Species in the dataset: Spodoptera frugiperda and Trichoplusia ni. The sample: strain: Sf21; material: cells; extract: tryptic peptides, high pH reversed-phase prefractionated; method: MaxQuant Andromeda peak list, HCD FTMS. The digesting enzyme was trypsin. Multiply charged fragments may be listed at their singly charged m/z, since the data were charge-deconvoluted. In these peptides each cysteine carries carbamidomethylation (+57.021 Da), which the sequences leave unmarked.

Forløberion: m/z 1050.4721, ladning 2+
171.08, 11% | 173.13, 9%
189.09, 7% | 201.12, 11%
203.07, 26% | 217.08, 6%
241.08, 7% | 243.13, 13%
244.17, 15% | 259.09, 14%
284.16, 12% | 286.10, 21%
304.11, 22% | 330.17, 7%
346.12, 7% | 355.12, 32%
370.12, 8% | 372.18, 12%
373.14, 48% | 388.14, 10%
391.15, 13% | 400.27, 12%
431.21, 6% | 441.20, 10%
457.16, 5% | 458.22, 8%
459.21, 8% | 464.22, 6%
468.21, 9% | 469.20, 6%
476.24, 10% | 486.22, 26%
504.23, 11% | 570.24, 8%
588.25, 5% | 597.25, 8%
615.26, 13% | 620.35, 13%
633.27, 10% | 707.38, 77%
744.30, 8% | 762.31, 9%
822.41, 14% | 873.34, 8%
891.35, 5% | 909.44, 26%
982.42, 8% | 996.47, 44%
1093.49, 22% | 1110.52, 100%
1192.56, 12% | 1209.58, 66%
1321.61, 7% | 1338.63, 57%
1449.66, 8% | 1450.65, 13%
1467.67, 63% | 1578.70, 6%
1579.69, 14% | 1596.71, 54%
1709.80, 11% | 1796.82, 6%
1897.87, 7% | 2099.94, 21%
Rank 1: SDTSLEEEVNSSDSGYRPK
ID confidence: 0.99
Chemical formula: C85H134N24O38
Mass error: +0.3 ppm
Intensity explained: 90%
Neutral mass: 2098.930 Da
Ion assignments:
1110.52  y10
707.38  y6
1209.58  y11
1467.67  y13
1338.63  y12
1596.71  y14
373.14  b4-H2O
996.47  y9
486.22  b5-H2O
203.07  b2
909.44  y8
1093.49  y10-NH3
304.11  b3
286.10  b3-H2O
2099.94  parent
244.17  y2
1579.69  y14-NH3
259.09  int. EE
822.41  y7
243.13  int. LE
391.15  b4
620.35  y5
615.26  b6-H2O
1450.65  y13-NH3
400.27  y3
372.18  int. LEE
1192.56  y11-NH3
504.23  b5
171.08  int. TS-H2O
201.12  int. SL
1709.80  y15
633.27  b6
476.24  a5
388.14  int. EEE
173.13  int. SL-CO
762.31  b7
370.12  int. EEE-H2O
459.21  int. SLEE
1449.66  y13-H2O
744.30  b7-H2O
873.34  b8-H2O
189.09  int. TS
330.17  int. SLE
241.08  int. EE-H2O
1897.87  y17
1321.61  y12-NH3
1796.82  y16
217.08  int. DT
1578.70  y14-H2O
464.22  int. SGYR
431.21  int. TSLE
891.35  b8